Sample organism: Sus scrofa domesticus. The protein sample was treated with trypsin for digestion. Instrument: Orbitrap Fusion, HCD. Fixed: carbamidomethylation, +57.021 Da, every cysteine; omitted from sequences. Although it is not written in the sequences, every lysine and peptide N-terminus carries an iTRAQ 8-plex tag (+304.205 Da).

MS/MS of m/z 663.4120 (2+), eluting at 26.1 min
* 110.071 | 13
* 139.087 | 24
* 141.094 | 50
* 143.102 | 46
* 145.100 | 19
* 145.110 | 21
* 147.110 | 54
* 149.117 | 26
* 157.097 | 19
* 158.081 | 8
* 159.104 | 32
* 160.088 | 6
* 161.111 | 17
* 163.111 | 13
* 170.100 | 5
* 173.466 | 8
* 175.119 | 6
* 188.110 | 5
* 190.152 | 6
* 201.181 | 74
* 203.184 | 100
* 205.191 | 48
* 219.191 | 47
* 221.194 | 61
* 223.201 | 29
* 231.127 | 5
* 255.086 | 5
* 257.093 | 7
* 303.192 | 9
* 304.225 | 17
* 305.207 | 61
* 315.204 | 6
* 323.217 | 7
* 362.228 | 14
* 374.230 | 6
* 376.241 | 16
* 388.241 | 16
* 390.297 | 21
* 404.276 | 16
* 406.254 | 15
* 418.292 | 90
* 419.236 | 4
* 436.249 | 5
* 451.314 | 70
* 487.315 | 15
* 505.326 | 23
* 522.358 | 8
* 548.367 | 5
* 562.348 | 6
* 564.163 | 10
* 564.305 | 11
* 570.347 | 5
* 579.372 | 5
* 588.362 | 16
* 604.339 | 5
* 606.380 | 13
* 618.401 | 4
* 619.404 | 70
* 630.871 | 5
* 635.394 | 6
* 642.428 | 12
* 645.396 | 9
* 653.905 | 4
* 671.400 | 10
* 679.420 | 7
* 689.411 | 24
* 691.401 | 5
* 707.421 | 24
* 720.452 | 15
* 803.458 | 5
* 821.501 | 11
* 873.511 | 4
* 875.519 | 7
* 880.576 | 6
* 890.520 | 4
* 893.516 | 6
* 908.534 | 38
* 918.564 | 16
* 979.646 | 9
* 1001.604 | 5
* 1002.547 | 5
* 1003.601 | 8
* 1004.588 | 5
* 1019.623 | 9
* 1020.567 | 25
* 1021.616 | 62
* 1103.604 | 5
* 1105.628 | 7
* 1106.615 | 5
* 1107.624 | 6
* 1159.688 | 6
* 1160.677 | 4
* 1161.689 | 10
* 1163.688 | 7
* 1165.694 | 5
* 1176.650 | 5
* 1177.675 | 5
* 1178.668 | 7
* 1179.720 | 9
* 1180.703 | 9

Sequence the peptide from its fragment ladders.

The neutral mass is 1324.809 Da for the 2+ precursor at m/z 663.4120.

y fragments, read from the C-terminus, starting with one water and one proton (19.018):
y1 451.314: +432.296 = K(+304.21)
y2 522.358: +71.044 = A
y3 619.404: +97.046 = P
y4 720.452: +101.048 = T
y5 821.501: +101.049 = T
y6 908.534: +87.033 = S
Last y -> MH+ (whole peptide): 417.28 = L/I with the terminal +304.21

b series, read from the N-terminus, beginning at a proton (1.007):
b1 418.292: +417.285 = L/I with the terminal +304.21
b2 505.326: +87.034 = S
b3 606.380: +101.054 = T
b4 707.421: +101.041 = T
b6 875.519: +168.098 = maybe A + P; order not shown
From the end of the b ladder to the whole peptide (MH+, less water): 432.29 = K(+304.21)

Peptide match ISTTPAK; calc. mass 1324.818 Da. These steps cannot tell L from I.

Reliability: firm
Assigned peaks: {"451.31": "y1", "522.36": "y2", "619.40": "y3", "720.45": "y4", "821.50": "y5", "908.53": "y6", "418.29": "b1", "505.33": "b2", "606.38": "b3", "707.42": "b4", "875.52": "b6", "890.52": "y6-H2O", "487.32": "b2-H2O", "588.36": "b3-H2O", "689.41": "b4-H2O", "390.30": "a1"}